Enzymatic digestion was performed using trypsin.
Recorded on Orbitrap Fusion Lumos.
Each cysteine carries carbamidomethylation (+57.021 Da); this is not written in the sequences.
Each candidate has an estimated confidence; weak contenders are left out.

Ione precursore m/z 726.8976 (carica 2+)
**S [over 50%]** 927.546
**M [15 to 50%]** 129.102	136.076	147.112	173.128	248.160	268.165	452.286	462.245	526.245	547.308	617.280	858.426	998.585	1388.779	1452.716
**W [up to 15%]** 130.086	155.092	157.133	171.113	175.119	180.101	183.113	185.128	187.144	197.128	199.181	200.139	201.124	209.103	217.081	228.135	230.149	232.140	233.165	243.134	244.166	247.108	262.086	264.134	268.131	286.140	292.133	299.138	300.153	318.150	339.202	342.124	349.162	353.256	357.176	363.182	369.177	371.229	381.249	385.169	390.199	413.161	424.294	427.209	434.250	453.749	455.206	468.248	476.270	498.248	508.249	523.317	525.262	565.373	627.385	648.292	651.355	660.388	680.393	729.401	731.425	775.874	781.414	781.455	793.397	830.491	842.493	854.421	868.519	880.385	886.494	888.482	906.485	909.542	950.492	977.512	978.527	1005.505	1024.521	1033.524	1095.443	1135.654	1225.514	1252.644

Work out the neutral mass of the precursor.
The expression (m/z − 1.00728) × 2 evaluates to 1451.781 Da.

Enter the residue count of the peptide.
14 residues long.

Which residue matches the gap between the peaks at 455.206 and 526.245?
Measured gap 71.039 versus residue mass 71.037: a match to alanine (A).

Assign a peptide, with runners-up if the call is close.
{"IGM[Oxidation]HAPVAIALDTK": "very high"}

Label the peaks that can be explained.
129.102 = y1-18, 130.086 = y1-17, 147.112 = y1, 171.113 = b2, 230.149 = y2-18, 248.160 = y2, 268.165 = internal-APV, 300.153 = internal-ALD, 318.150 = b3, 339.202 = internal-APVA, 342.124 = internal-GM[Oxidation]H, 363.182 = y3, 381.249 = internal-PVAI, 413.161 = internal-GM[Oxidation]HA, 427.209 = a4, 452.286 = internal-PVAIA, 453.749 = b9^2, 455.206 = b4, 462.245 = b5-64, 476.270 = y4, 498.248 = a5, 526.245 = b5, 547.308 = y5, 565.373 = internal-PVAIAL, 660.388 = y6, 729.401 = b8-64, 731.425 = y7, 793.397 = b8, 830.491 = y8, 888.482 = b9-18, 906.485 = b9, 909.542 = y9-18, 927.546 = y9, 977.512 = b10, 998.585 = y10, 1135.654 = y11